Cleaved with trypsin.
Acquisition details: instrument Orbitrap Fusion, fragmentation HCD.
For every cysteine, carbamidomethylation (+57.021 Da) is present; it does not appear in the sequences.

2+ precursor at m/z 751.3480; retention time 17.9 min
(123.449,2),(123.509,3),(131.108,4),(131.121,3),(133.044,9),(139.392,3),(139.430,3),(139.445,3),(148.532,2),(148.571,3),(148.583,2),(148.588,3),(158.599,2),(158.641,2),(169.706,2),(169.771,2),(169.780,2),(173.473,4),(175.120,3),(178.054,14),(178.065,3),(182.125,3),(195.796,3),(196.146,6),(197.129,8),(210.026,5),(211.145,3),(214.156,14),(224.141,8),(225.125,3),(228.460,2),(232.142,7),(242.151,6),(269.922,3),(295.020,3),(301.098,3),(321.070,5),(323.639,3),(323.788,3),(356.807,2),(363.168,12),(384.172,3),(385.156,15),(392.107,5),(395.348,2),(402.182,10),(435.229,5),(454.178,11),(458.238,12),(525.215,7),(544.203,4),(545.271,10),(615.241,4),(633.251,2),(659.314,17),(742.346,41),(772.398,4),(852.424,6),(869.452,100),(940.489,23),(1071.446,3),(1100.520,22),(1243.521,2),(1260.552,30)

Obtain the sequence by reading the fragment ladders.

The precursor sits at m/z 751.3480 with charge 2+, so the neutral mass is 1500.681 Da.

y ladder (C-terminus first), start = water + proton (19.018):
y1 175.120: +156.102 = R
y2 232.142: +57.022 = G
y4 458.238: +226.096 = possibly E + P
y5 545.271: +87.033 = S
y6 659.314: +114.043 = N
y7 772.398: +113.084 = L/I
y8 869.452: +97.054 = P
y9 940.489: +71.037 = A
y10 1100.520: +160.031 = C(+57.02)
y11 1260.552: +160.032 = C(+57.02)
What is left from the last y ion to MH+: 241.14 = possibly L/I + Q

b series read N-terminus first; origin at a proton (1.007):
b2 242.151: +241.144 = possibly L/I + Q
b3 402.182: +160.031 = C(+57.02)
b5 633.251: +231.069 = possibly A + C(+57.02)

Putting the steps together: {241.144}CCAPLNS{226.096}GR. This is not a full sequence. Each L may be isoleucine.

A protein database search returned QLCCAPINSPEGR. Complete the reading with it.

241.144 = QL (calculated 241.143)
226.096 = PE (calculated 226.095)
Its calculated mass is 1500.681 Da, and the precursor gives 1500.681.

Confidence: near certain, 99%
Peak identities: y1 (175.120), y2 (232.142), y4 (458.238), y5 (545.271), y6 (659.314), y7 (772.398), y8 (869.452), y8²⁺ (435.229), y9 (940.489), y10 (1100.520), y11 (1260.552), b2 (242.151), b3 (402.182), b5 (633.251), y8-NH3 (852.424), y11-NH3 (1243.521), b2-H2O (224.141), b2-NH3 (225.125), b3-H2O (384.172), b3-NH3 (385.156), b4-H2O (544.203), b5-H2O (615.241), a2 (214.156), parent-H2O²⁺ (742.346), internal-PI (211.145), internal-CC (321.070), internal-CCA (392.107), imm(C(cam)) (133.044)